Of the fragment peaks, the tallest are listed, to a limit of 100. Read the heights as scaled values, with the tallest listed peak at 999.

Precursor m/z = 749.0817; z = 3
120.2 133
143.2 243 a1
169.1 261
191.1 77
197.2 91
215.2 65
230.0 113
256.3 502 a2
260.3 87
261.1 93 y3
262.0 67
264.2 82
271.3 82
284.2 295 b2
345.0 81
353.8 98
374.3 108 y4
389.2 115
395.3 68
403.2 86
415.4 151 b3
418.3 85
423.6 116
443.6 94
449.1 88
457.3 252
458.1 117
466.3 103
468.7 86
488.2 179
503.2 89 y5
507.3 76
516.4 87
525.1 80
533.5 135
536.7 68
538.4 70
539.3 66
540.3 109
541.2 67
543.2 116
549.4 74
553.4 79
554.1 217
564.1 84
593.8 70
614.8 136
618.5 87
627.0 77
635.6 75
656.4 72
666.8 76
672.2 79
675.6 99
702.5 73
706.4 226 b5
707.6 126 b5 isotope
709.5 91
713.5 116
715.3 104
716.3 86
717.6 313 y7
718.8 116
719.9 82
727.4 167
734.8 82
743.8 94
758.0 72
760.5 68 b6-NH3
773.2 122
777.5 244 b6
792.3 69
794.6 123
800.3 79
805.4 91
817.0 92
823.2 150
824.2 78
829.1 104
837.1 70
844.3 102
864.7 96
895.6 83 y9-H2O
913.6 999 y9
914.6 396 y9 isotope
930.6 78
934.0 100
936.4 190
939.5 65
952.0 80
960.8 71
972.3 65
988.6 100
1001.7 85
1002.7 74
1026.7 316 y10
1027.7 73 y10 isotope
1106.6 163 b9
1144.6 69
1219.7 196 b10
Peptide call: [Carbamidomethyl]-LIMQYASQNLIPVTLELGGK
Confidence in the match: 70%
Could also be: none close

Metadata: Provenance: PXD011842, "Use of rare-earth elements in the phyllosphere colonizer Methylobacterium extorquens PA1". The sample was sourced from Methylorubrum extorquens PA1. Sample conditions: strain: PA1; material: bacterial cells. Digestion protease: trypsin. Fragmentation: HCD; instrument: Orbitrap Fusion. Fragment m/z values are accurate only to about 0.5.